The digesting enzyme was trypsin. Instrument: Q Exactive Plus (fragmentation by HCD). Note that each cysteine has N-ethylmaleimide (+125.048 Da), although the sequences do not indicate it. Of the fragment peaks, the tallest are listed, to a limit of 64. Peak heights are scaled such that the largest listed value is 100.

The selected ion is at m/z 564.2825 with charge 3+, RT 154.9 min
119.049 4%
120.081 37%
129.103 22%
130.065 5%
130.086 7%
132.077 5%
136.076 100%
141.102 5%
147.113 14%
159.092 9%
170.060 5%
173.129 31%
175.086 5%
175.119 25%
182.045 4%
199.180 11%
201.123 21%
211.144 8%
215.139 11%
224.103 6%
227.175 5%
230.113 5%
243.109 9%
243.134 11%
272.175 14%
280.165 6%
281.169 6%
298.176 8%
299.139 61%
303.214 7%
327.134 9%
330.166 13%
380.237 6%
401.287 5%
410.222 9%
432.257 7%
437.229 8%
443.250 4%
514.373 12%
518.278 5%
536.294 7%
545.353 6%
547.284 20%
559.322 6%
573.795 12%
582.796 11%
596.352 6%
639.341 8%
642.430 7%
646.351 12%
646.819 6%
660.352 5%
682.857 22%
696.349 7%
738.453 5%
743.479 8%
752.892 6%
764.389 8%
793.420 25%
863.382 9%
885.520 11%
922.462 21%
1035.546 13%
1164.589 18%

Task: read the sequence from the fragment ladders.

A precursor at m/z 564.2825 with charge 3+ means a neutral mass of 1689.826 Da.

For the y series, read from the C-terminus and start from water plus a proton (19.018):
y1 175.119: +156.101 = R
y2 303.214: +128.095 = K
y3 432.257: +129.043 = E
y4 547.284: +115.027 = D
y5 646.351: +99.067 = V
y6 793.420: +147.069 = F
y7 922.462: +129.042 = E
y8 1035.546: +113.084 = L/I
y9 1164.589: +129.043 = E
Last y -> MH+ (whole peptide): 526.24 = residues not identified by this step

These steps get as far as [gap 526.24]ELEFVDEKR, leaving the gaps open. Read L as L or I.

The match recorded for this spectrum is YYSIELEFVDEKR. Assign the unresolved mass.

YYSI accounts for the 526.24 gap (calc. 526.243).
Whole peptide: calculated 1689.825 Da, measured 1689.826.

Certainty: very strong, 99%
Peak labels: imm(Y) (136.08), a2+ (299.14), imm(F) (120.08), int(SI-CO) (173.13), y6+ (793.42), y1+ (175.12), y11++ (682.86), y7+ (922.46), int(SI) (201.12), y4+ (547.28), y9+ (1164.59), y8+ (1035.55), int(SIE) (330.17), y9-H2O++ (573.80), y5+ (646.35), int(IE) (243.13), int(IE-CO) (215.14), y9++ (582.80), b2+ (327.13), y10++ (639.34), y12++ (764.39), y2+ (303.21), y3+ (432.26), y8++ (518.28), int(SIEL) (443.25)